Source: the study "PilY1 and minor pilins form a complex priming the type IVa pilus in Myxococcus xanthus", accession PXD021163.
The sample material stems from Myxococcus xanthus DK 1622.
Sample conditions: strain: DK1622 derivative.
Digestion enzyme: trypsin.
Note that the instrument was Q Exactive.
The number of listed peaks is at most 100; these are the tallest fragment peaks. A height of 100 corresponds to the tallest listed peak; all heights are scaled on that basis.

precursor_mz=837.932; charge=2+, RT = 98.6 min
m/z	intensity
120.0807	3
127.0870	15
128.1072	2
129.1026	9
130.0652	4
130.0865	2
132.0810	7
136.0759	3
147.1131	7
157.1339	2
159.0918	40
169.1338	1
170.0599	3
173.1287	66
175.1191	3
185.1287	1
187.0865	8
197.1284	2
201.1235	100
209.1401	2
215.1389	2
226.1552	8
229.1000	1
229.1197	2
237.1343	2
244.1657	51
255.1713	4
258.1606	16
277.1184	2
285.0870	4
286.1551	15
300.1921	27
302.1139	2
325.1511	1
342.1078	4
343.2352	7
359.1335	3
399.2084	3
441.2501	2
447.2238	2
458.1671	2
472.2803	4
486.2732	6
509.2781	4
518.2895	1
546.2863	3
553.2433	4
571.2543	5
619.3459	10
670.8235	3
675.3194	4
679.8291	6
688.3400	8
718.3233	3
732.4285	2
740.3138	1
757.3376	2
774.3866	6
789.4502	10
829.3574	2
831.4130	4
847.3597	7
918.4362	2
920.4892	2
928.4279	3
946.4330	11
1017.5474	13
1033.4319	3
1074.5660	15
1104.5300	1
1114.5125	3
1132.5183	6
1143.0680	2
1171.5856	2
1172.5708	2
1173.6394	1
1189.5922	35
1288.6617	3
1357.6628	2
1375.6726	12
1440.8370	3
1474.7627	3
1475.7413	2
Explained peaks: immonium F at 120.0807, y1-H2O at 129.1026, y1-NH3 at 130.0865, y1 at 147.1131, immonium W at 159.0918, internal VP-CO at 169.1338, a2 at 173.1287, internal VP at 197.1284, b2 at 201.1235, y2-H2O at 226.1552, internal PM at 229.1000, internal EV at 229.1197, y2 at 244.1657, internal VW-CO at 258.1606, internal FE at 277.1184, internal VW at 286.1551, b3 at 300.1921, internal WN[Deamidated] at 302.1139, y3 at 343.2352, internal WN[Deamidated]G at 359.1335, internal PMGL at 399.2084, internal GLFE at 447.2238, y4 at 472.2803, b4 at 486.2732, y9²⁺ at 509.2781, y5 at 619.3459, internal PMGLFE at 675.3194, y12-NH3²⁺ at 679.8291, y12²⁺ at 688.3400, y6 at 732.4285, y7 at 789.4502, y8 at 920.4892, y9 at 1017.5474, y10 at 1074.5660, y11-H2O at 1171.5856, y11-NH3 at 1172.5708, y11 at 1189.5922, y12-H2O at 1357.6628, y12 at 1375.6726
Possible identities:
  TVVWN[Deamidated]GPMGLFEVPK (very strong)
Modified residues: deamidation on N5
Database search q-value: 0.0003